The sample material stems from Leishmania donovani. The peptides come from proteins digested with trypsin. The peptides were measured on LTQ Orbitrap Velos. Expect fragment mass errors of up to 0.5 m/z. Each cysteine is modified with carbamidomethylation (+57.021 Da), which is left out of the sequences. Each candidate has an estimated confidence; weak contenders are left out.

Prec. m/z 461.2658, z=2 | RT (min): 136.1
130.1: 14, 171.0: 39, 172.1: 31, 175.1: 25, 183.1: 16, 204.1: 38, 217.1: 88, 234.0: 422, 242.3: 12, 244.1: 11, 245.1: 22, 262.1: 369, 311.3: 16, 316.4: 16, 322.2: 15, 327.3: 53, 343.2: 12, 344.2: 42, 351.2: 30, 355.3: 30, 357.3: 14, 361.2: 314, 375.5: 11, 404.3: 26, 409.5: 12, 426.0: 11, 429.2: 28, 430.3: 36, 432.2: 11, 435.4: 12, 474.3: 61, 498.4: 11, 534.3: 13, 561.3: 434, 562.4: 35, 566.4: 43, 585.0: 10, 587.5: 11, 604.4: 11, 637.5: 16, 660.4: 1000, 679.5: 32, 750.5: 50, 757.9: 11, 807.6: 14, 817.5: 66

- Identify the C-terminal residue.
  Lysine, written K.

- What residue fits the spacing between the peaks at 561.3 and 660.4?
  A gap of 99.1 fits valine (V), residue mass 99.1.

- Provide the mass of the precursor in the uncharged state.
  With 1.00728 as the proton mass, (m/z − 1.00728) × 2 = 920.517 Da.

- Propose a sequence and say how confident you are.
  #1 NFVIPFGK | 99%

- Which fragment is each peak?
  204.1 y2, 234.0 a2, 245.1 b2-NH3, 262.1 b2, 344.2 b3-NH3, 351.2 y3, 361.2 b3, 404.3 y7++, 430.3 y4-H2O, 474.3 b4, 561.3 y5, 562.4 y5 13C, 660.4 y6

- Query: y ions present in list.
  y2, y3, y5, y6 and y7.

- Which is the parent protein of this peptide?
  pyruvate dehydrogenase (acetyl-transferring) (CGC20_26405, A0A504XII7), residues 212 to 219 (other genes whose proteins hold it: 1).